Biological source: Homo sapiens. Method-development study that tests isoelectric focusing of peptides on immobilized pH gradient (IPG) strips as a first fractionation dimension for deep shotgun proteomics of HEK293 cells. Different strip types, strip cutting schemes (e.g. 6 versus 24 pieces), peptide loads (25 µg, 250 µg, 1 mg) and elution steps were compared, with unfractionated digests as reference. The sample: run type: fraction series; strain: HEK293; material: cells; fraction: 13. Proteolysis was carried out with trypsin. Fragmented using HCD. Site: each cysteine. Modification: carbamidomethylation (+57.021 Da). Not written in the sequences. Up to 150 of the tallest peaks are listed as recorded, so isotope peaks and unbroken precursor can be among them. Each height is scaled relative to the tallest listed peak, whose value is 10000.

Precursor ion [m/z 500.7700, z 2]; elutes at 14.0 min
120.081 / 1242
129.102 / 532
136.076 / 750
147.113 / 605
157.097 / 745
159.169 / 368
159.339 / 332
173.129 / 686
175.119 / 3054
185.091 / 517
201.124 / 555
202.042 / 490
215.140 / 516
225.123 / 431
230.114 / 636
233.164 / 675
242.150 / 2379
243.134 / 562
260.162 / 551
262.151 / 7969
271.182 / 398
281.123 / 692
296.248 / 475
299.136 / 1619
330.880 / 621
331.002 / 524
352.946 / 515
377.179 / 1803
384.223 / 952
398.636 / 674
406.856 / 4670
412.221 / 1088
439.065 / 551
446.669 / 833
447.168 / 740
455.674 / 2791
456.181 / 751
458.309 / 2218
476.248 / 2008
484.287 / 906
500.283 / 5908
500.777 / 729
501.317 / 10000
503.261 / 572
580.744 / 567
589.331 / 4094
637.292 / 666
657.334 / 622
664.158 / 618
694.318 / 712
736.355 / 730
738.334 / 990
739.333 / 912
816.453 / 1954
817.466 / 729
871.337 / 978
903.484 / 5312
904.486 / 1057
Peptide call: PSNILVN[+0.9840]SR (prob. 90%)
Mods: deamidation on N7
Formula: C42H73N13O15
Matched intensity: 40%
Interpreted peaks: 157.097 is a2; 175.119 is y1; 185.091 is b2; 230.114 is y4-NH3^2; 262.151 is y2; 281.123 is b3-H2O; 299.136 is b3; 377.179 is y3; 384.223 is a4; 412.221 is b4; 476.248 is y4; 500.777 is precursor^2; 589.331 is y5; 816.453 is y7; 903.484 is y8; 904.486 is y8 M+1